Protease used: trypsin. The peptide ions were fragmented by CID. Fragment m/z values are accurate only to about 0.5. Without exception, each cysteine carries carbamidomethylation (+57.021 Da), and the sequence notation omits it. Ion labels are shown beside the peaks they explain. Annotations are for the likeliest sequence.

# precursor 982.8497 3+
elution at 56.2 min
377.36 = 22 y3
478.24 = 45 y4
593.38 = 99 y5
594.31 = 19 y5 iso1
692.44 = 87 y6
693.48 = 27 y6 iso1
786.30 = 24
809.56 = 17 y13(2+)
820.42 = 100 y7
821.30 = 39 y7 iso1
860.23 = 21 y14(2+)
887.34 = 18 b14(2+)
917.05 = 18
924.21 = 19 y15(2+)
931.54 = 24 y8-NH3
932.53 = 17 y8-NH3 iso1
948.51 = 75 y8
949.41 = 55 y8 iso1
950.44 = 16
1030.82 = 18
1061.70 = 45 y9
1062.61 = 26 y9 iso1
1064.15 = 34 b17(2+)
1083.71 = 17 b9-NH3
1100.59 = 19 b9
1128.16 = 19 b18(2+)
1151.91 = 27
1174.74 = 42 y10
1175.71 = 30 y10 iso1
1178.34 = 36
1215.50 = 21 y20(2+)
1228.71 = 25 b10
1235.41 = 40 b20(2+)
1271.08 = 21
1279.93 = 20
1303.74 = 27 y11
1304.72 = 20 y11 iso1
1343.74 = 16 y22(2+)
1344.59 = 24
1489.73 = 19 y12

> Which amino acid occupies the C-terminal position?
Arginine, symbol R.

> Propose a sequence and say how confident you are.
1. FLEQQNQVLQTKWELLQQVDTTTR (very strong)

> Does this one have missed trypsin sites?
1 altogether: after K12.